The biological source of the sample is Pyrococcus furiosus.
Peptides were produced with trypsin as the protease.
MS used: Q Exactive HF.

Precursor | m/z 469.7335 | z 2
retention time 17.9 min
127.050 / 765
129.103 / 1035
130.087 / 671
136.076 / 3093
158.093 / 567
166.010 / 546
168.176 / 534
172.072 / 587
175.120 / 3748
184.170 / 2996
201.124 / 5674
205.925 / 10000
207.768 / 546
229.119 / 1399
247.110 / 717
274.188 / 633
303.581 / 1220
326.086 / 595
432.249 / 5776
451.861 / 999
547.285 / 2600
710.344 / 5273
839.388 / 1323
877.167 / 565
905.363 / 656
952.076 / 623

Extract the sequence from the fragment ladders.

With m/z 469.7335 and charge 2+, the precursor has a neutral mass of 937.452 Da.

y series, read from the C-terminus, starting from water plus a proton (19.018):
y1 175.120: +156.102 = R
y2 274.188: +99.068 = V
y ion 547.285: +273.097 = maybe S + W; order not shown
y ion 710.344: +163.059 = Y
y ion 839.388: +129.044 = E
What remains between the final y ion and the whole peptide (MH+)? 99.07 = V

Partial sequence: VEY(273.097 Da)VR.

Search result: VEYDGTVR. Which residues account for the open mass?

DGT weighs 273.096, for the gap of 273.097.
The whole peptide comes to 937.451 Da, against 937.452 measured.

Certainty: near certain, 99%
Peak annotations:
| m/z | ion |
|---|---|
| 136.076 | imm(Y) |
| 158.093 | y1-NH3 |
| 175.120 | y1 |
| 201.124 | a2 |
| 229.119 | b2 |
| 274.188 | y2 |
| 547.285 | y5 |
| 710.344 | y6 |
| 839.388 | y7 |